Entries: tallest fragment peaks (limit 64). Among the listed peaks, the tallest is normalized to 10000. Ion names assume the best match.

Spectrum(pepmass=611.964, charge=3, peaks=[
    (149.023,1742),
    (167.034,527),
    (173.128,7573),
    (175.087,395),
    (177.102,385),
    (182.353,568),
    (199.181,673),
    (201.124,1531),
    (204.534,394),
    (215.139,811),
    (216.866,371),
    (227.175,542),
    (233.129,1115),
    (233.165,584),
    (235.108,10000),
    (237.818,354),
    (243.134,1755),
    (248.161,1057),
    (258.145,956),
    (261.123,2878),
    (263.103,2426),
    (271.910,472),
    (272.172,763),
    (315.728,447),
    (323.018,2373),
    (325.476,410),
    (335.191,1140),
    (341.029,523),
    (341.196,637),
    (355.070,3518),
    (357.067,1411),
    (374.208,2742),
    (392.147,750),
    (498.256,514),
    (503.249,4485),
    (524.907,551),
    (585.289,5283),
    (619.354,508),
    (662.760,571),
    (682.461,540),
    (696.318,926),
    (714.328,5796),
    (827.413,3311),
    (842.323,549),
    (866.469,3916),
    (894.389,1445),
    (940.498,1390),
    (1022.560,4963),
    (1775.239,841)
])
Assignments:
mz,ion
235.108,a2
714.328,y6
585.289,y5
503.249,EPYL internal
827.413,y7
374.208,PYL internal
263.103,b2
894.389,b7
940.498,y8
335.191,y3
248.161,y2
696.318,y6-18
392.147,b3
498.256,y4
Possible sequences:
  DFEPYLEILESYSTK, probability 0.99
Molecular formula: C85H124N16O29; Monoisotopic mass: 1832.8720 Da; Intensity explained: 47%; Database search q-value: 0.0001; Protein: Sphingosine-1-phosphate lyase 1 (Sgpl1, Q8R0X7); Protein positions: 11-25; Observed mass: 1832.870 Da

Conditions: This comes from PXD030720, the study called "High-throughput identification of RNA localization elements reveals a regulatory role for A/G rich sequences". Material from Mus musculus was analysed. Proteins were cut into peptides with trypsin. For these measurements the instrument was Q Exactive HF. Fragment peaks have been charge-reduced to 1+ wherever their charge could be determined.